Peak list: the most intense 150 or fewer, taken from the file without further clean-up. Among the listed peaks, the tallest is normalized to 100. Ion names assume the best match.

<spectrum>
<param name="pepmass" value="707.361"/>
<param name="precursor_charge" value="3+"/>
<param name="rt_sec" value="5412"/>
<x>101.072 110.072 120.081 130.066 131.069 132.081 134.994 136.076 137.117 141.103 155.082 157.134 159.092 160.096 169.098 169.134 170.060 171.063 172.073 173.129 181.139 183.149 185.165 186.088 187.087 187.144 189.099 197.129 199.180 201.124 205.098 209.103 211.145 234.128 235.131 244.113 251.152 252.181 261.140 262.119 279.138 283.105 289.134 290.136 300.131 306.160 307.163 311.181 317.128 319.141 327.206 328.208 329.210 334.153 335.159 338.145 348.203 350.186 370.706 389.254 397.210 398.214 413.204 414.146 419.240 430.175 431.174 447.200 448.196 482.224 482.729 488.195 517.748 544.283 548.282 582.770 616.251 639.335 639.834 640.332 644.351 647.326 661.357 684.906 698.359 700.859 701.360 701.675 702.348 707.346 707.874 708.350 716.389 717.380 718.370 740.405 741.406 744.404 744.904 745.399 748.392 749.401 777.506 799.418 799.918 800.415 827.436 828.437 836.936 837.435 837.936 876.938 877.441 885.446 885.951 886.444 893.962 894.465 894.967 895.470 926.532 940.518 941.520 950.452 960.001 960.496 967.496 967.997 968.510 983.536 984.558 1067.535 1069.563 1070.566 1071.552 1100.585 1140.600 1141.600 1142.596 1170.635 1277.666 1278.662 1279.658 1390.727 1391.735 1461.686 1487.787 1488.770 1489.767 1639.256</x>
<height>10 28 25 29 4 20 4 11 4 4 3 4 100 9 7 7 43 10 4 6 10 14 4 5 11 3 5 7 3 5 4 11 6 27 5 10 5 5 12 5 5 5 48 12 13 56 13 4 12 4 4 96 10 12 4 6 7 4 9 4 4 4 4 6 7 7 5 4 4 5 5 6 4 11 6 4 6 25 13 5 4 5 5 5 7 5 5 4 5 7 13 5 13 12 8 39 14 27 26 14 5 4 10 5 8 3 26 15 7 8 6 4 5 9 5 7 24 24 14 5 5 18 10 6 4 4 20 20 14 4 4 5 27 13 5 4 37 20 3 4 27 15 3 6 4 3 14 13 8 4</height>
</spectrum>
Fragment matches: 181.139 [y1 +R[+6.0201]]; 328.208 [y2 +F]; 544.283 [y4 +TD]; 740.405 [y6 +PV]; 370.706 [y6++]; 827.436 [y7 +S]; 940.518 [y8 +L]; 1069.563 [y9 +E]; 1140.600 [y10 +A]; 1277.666 [y11 +H]; 639.335 [y11++]; 1390.727 [y12 +I]; 1487.787 [y13 +P]; 744.404 [y13++]; 836.936 [y15++ +GQ]; 893.962 [y16++ +N]; 967.496 [y17++ +F]; 334.153 [b2 +WF]; 448.196 [b3 +N]; 647.326 [b11++]; 311.181 [y2-NH3]; 799.418 [y14-H2O++]; 799.918 [y14-NH3++]; 885.446 [y16-NH3++]; 488.195 [b4-NH3]; 616.251 [b5-NH3]; 482.224 [b8-NH3++]; 517.748 [b9-NH3++]; 306.160 [a2]; 701.360 [precursor-H2O+++]; 701.675 [precursor-NH3+++]; 169.134 [int. PV-CO]; 172.073 [int. NG]; 173.129 [int. LS-CO]; 183.149 [int. PI-CO]; 186.088 [int. GQ]; 197.129 [int. PV]; 201.124 [int. LS]; 209.103 [int. HA]; 211.145 [int. PI]; 251.152 [int. IH]; 262.119 [int. FN]; 300.131 [int. NGQ]; 319.141 [int. FNG]; 338.145 [int. HAE]; 348.203 [int. PIH]; 413.204 [int. PVTD]; 419.240 [int. PIHA]; 447.200 [int. FNGQ]; 548.282 [int. PIHAE]; 101.072 [imm(Q)]; 110.072 [imm(H)]; 120.081 [imm(F)]; 159.092 [imm(W)]; 160.096 [imm(W) isotope]; 307.163 [a2 isotope]; 329.210 [y2 isotope]; 335.159 [b2 isotope]; 482.729 [b8-NH3++ isotope]; 639.834 [y11++ isotope]; 640.332 [y11++ 2nd isotope]; 741.406 [y6 isotope]; 744.904 [y13++ isotope]; 745.399 [y13++ 2nd isotope]; 800.415 [y14-NH3++ isotope]; 828.437 [y7 isotope]; 837.435 [y15++ isotope]; 837.936 [y15++ 2nd isotope]; 885.951 [y16-NH3++ isotope]; 894.465 [y16++ isotope]; 894.967 [y16++ 2nd isotope]; 895.470 [y16++ 3rd isotope]; 941.520 [y8 isotope]; 967.997 [y17++ isotope]; 1070.566 [y9 isotope]; 1141.600 [y10 isotope]; 1142.596 [y10 2nd isotope]; 1278.662 [y11 isotope]; 1279.658 [y11 2nd isotope]; 1391.735 [y12 isotope]
Matches: {"WFNGQPIHAELSPVTDFR[+6.0201]": "very high, 99%"}
PTMs: a heavy SILAC label on R18 | Calculated monoisotopic mass: 2119.0583 Da | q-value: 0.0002

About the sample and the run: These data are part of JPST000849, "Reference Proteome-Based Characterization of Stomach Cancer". The sample was prepared from Homo sapiens. The sample: strain: SNU-1; material: cells; health: stomach cancer; fraction: fraction 7. Digestion: trypsin. Data were collected with HCD fragmentation on Q Exactive.